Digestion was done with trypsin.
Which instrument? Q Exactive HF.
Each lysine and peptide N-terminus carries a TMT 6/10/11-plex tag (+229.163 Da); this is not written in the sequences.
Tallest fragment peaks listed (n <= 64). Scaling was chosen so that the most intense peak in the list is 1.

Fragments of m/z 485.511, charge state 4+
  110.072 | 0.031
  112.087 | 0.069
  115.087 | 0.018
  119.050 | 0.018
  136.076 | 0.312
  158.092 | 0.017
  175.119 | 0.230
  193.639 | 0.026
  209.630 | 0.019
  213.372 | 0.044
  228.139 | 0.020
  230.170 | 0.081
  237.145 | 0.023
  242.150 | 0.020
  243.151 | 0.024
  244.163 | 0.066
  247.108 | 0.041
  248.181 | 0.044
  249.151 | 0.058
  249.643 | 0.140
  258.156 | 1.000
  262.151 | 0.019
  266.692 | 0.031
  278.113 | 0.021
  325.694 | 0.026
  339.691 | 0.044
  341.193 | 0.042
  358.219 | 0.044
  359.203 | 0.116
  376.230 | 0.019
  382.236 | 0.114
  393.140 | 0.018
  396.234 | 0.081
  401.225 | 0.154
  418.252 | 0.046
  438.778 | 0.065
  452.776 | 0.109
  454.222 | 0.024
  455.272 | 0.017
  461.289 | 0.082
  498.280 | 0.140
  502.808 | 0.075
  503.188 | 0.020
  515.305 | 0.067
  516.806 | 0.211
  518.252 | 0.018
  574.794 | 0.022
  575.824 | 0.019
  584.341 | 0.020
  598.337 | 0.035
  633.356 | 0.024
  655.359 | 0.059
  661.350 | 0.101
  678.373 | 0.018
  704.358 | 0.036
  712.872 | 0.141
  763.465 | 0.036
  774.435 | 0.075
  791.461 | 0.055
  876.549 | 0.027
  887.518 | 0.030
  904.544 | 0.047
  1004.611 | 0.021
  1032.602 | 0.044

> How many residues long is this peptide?
Its length is 13 residues.

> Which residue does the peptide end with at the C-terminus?
Residue: arginine (R).

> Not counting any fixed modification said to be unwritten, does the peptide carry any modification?
No reportable modification.

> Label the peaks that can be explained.
- 175.12: y1
- 418.25: y3
- 209.63: y3++
- 454.22: y7++
- 518.25: y8++
- 574.79: y9++
- 193.64: b1++
- 678.37: b3
- 339.69: b3++
- 791.46: b4
- 396.23: b4++
- 904.54: b5
- 452.78: b5++
- 1032.60: b6
- 516.81: b6++
- 598.34: b7++
- 655.36: b8++
- 712.87: b9++
- 158.09: y1-NH3
- 401.23: y3-NH3
- 661.35: b3-NH3
- 774.44: b4-NH3
- 887.52: b5-NH3
- 704.36: b9-NH3++
- 763.47: a4
- 876.55: a5
- 1004.61: a6
- 242.15: int(LQ)
- 278.11: int(YN)
- 341.19: int(PSR)
- 393.14: int(YND)
- 112.09: imm(R-NH3)
- 136.08: imm(Y)
- 230.17: whole tag

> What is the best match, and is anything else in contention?
REYLLQYNDPSRR
Probability: 0.99

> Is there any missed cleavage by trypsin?
2 skipped, after R1 and R12.

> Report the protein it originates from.
NADH dehydrogenase [ubiquinone] 1 beta subcomplex subunit 4 (NDUFB4, A0A5F5Q3R4), residues 45 to 57.